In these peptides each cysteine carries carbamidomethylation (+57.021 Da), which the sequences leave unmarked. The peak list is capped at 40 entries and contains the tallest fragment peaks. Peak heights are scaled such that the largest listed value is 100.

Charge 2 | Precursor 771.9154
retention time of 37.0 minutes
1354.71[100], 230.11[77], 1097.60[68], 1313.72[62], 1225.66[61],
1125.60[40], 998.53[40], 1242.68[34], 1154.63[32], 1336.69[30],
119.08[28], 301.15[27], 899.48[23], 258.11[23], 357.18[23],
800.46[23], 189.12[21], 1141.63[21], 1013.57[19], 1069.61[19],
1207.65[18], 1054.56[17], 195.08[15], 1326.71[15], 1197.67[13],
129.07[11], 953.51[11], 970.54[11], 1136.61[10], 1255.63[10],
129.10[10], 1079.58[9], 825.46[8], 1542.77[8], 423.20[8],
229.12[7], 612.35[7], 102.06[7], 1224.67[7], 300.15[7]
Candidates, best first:
1) TQATQNVRVVGAEVA: very high
PTMs: none; Monoisotopic mass: 1541.8162 Da; Mass error: +0.1 ppm; Share of listed intensity explained: 81%; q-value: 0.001; Precursor neutral mass: 1541.816 Da
What each peak is: 102.06 imm. E, 129.07 int GA, 189.12 y2, 229.12 int EV, 230.11 b2, 258.11 int GAE, 300.15 y3-H2O, 301.15 b3, 357.18 int VGAE, 800.46 y8, 970.54 a9, 998.53 b9, 1013.57 y10, 1069.61 a10, 1079.58 b10-H2O, 1097.60 b10, 1136.61 b11-H2O, 1141.63 y11, 1154.63 b11, 1197.67 a12, 1207.65 b12-H2O, 1224.67 y12-H2O, 1225.66 b12, 1242.68 y12, 1313.72 y13, 1326.71 a13, 1336.69 b13-H2O, 1354.71 b13

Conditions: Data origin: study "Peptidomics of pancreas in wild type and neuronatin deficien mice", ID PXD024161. Origin (species): Mus musculus. Pancreas biopsies (~20 mg) homogenised in 6 M guanidine HCl, acetonitrile precipitation, HLB solid phase extraction, reduction and alkylation; nano LC on Ultimate 3000 with Q Exactive Plus Orbitrap, identification with Peaks against mouse SwissProt. Recorded for this sample: material: pancreas; extract: peptides, guanidine HCl extraction and solid phase extraction, reduced and alkylated. The samples were not digested with a protease.